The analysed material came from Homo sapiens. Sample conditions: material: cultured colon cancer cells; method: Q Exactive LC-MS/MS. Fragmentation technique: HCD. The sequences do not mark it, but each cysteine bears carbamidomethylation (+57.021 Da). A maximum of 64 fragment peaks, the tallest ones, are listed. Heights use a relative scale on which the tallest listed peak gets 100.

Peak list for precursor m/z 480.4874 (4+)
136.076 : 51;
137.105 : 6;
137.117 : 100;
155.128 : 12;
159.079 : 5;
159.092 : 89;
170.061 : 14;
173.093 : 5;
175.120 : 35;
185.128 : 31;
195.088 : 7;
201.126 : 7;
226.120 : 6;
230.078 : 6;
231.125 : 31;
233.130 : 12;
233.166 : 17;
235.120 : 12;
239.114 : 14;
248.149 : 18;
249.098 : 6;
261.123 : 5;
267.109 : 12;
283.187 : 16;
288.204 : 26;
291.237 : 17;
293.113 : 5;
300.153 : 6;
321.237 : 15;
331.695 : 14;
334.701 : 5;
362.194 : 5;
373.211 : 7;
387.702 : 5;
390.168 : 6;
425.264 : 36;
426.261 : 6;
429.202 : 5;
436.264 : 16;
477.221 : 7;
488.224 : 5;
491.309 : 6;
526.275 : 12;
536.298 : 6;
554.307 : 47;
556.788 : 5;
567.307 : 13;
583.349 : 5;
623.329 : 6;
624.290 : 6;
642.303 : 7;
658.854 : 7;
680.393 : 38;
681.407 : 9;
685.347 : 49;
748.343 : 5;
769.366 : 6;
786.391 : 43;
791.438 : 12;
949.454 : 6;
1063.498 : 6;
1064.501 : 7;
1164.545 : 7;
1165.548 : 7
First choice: IFDNKHTNYTMEHIR
Certainty: very strong, 99%
Monoisotopic mass: 1917.9156 Da
Share of listed intensity explained: 36%
Precursor neutral mass: 1917.920 Da
Stretches of unproven order: I1-H6
Fragment ions: 136.076 imm(Y), 175.120 y1, 233.166 a2, 288.204 y2, 425.264 y3, 477.221 b8-NH3^2+, 536.298 y4-H2O, 554.307 y4, 642.303 y10-H2O^2+, 685.347 y5, 769.366 y6-NH3, 786.391 y6, 949.454 y7, 1063.498 y8, 1064.501 y8 M+1, 1164.545 y9, 1165.548 y9 M+1